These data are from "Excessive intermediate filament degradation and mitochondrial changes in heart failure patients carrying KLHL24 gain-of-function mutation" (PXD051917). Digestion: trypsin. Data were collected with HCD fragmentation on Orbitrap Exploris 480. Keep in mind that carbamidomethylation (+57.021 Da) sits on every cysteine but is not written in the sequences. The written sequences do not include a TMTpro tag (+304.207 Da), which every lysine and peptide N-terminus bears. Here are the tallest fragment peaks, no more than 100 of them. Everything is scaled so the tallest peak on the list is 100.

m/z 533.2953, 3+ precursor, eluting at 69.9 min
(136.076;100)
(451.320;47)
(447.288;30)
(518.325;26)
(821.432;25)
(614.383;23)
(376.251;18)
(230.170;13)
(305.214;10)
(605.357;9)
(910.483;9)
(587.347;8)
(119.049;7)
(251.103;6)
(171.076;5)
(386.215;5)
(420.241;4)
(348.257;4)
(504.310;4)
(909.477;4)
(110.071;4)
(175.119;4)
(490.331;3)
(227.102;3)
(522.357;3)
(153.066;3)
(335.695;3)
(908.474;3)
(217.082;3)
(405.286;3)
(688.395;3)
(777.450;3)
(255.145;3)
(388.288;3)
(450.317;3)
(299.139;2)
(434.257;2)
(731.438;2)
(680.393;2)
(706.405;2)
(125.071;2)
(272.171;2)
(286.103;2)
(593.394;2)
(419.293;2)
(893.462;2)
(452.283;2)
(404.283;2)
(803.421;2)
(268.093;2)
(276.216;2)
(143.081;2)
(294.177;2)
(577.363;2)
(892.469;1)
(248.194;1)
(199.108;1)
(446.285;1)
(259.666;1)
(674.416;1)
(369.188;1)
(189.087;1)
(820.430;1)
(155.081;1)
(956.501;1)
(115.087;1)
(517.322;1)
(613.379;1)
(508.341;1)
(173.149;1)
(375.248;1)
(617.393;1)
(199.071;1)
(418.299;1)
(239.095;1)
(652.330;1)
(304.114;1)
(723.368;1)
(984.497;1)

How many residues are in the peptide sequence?
It contains 9 residues.

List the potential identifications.
AAASTDYYK - confident

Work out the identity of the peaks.
- 115.087: AA-CO internal
- 136.076: imm Y
- 143.081: AA internal
- 171.076: ST-H2O internal
- 189.087: ST internal
- 199.071: TD-H2O internal
- 217.082: TD internal
- 286.103: STD-H2O internal
- 304.114: STD internal
- 305.214: cleaved tag
- 348.257: a1
- 376.251: b1
- 419.293: a2
- 447.288: b2
- 451.320: y1
- 490.331: a3
- 518.325: b3
- 577.363: a4
- 587.347: b4-H2O
- 605.357: b4
- 614.383: y2
- 688.395: b5-H2O
- 706.405: b5
- 777.450: y3
- 803.421: b6-H2O
- 821.432: b6
- 892.469: y4
- 956.501: a7
- 984.497: b7

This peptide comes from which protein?
Pyruvate dehydrogenase E1 component subunit alpha, somatic form, mitochondrial (PDHA1, P08559), residues 236 to 244.

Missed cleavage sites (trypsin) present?
Zero.

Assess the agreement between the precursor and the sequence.
Using the theoretical m/z of 533.2954, one obtains an error of -0.2 ppm.

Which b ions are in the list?
b1, b2, b3, b4, b5, b6 and b7.